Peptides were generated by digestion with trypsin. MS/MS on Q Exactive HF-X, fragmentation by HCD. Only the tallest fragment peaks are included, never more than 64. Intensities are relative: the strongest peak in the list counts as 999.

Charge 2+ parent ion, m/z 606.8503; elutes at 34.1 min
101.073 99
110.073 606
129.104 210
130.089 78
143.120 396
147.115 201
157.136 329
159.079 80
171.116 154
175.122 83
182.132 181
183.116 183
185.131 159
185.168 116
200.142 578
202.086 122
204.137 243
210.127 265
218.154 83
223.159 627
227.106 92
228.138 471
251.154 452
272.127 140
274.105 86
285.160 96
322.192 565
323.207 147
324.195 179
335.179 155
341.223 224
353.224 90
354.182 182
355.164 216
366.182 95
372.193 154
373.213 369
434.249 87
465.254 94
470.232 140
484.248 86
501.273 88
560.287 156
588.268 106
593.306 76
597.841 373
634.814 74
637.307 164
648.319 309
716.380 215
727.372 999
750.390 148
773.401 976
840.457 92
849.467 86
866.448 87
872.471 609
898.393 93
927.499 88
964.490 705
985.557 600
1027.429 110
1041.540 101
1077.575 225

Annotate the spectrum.
175.122 (y1) | 560.287 (y5) | 716.380 (y7) | 773.401 (y8) | 872.471 (y9) | 985.557 (y10) | 228.138 (b2) | 341.223 (b3) | 210.127 (b2-H2O) | 324.195 (b3-NH3) | 101.073 (a1) | 200.142 (a2) | 597.841 (p-H2O 2+) | 272.127 (internal SPS)

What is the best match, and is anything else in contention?
QVIVGGVNSPSR
Confidence: 0.99
Looks chimeric with: HIDVISSGGMAK, 2+, precursor 607.82. Ions: 147.115 (y1) | 218.154 (y2) | 251.154 (b2) | 366.182 (b3) | 465.254 (b4) | 637.307 (y7) | 750.390 (y8) | 849.467 (y9) | 866.448 (b9) | 964.490 (y10) | 1077.575 (y11)